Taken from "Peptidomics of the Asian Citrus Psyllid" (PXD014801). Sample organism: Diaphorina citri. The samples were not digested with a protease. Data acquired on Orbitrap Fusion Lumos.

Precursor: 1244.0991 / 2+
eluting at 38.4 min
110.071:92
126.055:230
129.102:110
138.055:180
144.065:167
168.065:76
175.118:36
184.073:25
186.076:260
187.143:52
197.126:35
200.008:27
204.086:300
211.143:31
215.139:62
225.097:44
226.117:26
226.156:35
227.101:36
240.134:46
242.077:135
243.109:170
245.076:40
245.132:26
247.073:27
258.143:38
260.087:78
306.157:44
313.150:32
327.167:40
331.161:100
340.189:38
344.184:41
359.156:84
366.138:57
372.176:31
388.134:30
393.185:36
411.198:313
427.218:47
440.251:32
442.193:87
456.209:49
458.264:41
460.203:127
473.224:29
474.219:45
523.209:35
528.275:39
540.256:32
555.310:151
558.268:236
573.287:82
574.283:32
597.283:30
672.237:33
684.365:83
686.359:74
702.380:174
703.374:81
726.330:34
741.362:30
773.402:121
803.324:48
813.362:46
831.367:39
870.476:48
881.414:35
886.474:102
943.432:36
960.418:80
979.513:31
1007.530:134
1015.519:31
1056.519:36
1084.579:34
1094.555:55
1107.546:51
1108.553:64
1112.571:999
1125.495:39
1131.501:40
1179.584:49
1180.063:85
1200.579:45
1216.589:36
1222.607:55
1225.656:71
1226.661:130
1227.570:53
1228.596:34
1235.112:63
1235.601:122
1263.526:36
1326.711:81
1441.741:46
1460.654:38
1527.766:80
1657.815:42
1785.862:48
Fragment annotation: 243.109 = y2 +HS, 411.198 = y4 +PA, 558.268 = y5 +F, 686.359 = y6 +K, 773.402 = y7 +S, 886.474 = y8 +L, 1015.519 = y9 +E, 1112.571 = y10 +P, 1225.656 = y11 +I, 1326.711 = y12 +T, 1527.766 = y14 +SN, 1785.862 = y16 +EE, 260.087 = b3 +DSG, 359.156 = b4 +V, 460.203 = b5 +T, 573.287 = b6 +L, 831.367 = b8 +EE, 960.418 = b9 +E, 225.097 = y2-18, 393.185 = y4-18, 540.256 = y5-18, 1094.555 = y10-18, 1056.519 = y19-17^2, 242.077 = b3-18, 442.193 = b5-18, 813.362 = b8-18, 331.161 = a4, 187.143 = TL-28 internal, 211.143 = IP internal, 215.139 = TL internal, 227.101 = PE internal, 240.134 = GVT-18 internal, 258.143 = GVT internal, 306.157 = PAH internal, 340.189 = IPE internal, 372.176 = LEE internal, 388.134 = EEE internal, 427.218 = PELS internal, 473.224 = TLEE internal, 555.310 = PELSK internal, 702.380 = PELSKF internal, 110.071 = immonium H
Putative peptide: DSGVTLEEESNTIPELSKFPAHS, probability 0.99
Modified residues: none | Elemental formula: C107H167N27O41 | Calculated monoisotopic mass: 2486.1813 Da | Intensity explained: 54% | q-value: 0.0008